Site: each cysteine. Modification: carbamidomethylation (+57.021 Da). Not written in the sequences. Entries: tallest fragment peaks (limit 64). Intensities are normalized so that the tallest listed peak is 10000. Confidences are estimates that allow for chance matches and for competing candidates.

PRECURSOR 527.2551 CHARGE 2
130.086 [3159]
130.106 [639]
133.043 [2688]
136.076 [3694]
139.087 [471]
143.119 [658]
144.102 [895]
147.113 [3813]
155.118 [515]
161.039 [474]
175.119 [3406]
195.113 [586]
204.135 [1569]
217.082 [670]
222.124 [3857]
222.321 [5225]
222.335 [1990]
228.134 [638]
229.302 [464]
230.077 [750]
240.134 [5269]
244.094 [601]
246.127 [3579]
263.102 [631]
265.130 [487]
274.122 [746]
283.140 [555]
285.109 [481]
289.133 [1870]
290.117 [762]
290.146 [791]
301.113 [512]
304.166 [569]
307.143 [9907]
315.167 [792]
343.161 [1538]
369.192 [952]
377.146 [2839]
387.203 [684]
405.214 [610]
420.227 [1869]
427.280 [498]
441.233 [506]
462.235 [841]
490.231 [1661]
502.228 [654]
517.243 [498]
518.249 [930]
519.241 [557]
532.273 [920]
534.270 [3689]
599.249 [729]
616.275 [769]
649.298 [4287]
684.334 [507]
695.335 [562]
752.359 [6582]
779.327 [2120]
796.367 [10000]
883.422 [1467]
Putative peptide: EKFDNLCK
Reliability: secure
Mods: only the fixed ones
Elemental formula: C45H72N12O15S
Calculated monoisotopic mass: 1052.4961 Da
Mass error: -0.4 ppm
Intensity explained: 58%
Bonds covered: 6 of 7
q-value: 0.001
Source protein: Heat shock cognate protein 80 (KK1_028443, A0A151S4L4)
Position in protein: 543-550
Annotation:
130.086 y1-NH3
133.043 immonium C(cam)
147.113 y1
228.134 NL internal
230.077 DN internal
240.134 b2-H2O
246.127 LC-CO internal
263.102 FD internal
274.122 LC internal
289.133 y2-H2O
290.117 y2-NH3
307.143 y2
343.161 DNL internal
377.146 FDN internal
387.203 b3-H2O
405.214 b3
420.227 y3
490.231 FDNL internal
502.228 b4-H2O
517.243 y4-NH3
518.249 parent-H2O^2
534.270 y4
616.275 b5-H2O
649.298 y5
796.367 y6

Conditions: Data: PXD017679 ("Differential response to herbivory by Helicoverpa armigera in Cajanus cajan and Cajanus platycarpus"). The sample was taken from Cajanus cajan. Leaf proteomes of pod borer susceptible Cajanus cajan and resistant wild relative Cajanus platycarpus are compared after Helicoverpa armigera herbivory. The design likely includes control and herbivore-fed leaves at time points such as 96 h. The sample: material: leaf. Digestion enzyme: trypsin. Recorded on Q Exactive HF.